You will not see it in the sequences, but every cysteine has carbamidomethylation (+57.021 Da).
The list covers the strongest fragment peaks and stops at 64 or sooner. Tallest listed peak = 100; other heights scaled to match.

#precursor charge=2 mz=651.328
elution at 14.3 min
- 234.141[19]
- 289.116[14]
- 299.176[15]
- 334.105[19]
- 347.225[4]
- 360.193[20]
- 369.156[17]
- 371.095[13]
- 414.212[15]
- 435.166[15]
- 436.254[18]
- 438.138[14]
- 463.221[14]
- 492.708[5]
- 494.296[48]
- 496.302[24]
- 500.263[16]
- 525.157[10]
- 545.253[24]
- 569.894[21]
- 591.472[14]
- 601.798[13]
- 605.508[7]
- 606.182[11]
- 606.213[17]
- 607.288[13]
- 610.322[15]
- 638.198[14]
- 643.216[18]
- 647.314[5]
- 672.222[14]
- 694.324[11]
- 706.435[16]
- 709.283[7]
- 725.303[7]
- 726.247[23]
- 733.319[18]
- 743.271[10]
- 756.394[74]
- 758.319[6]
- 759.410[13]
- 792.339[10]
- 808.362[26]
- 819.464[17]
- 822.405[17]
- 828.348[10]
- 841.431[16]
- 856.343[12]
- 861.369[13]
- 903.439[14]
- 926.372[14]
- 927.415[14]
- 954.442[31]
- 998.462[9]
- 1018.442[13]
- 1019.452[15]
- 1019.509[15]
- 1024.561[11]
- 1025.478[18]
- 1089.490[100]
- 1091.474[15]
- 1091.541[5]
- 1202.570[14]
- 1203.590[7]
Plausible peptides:
* VLADM[Oxidation]FDFLSK (near certain)
Modifications: oxidation on M5
Chemical formula: C60H92N12O18S
Theoretical neutral mass: 1300.6373 Da
From protein: Cilia- and flagella-associated protein 91 (Cfap91, Q8BRC6)
Position in protein: 574-584
Organism: Mus musculus
Observed mass: 1300.641 Da
Residues the ladder does not order: F6-D7, S10-K11
Fragment matches: 234.141: y_2; 347.225: y_3; 494.296: y_4; 756.394: y_6; 903.439: y_7; 1018.442: y_8; 1089.490: y_9; 545.253: y_9(2+); 1202.570: y_10; 601.798: y_10(2+); 808.362: b_7; 1091.541: b_10-CH4SO; 334.105: int(ADM[Oxidation]); 463.221: int(DFLS); 1019.452: y_8 isotope

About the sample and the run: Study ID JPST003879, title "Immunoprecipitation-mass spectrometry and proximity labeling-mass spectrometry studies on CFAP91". Biological source: Mus musculus. The sample: method: nanoLC-MS/MS, timsTOF Pro. Proteins were digested with trypsin.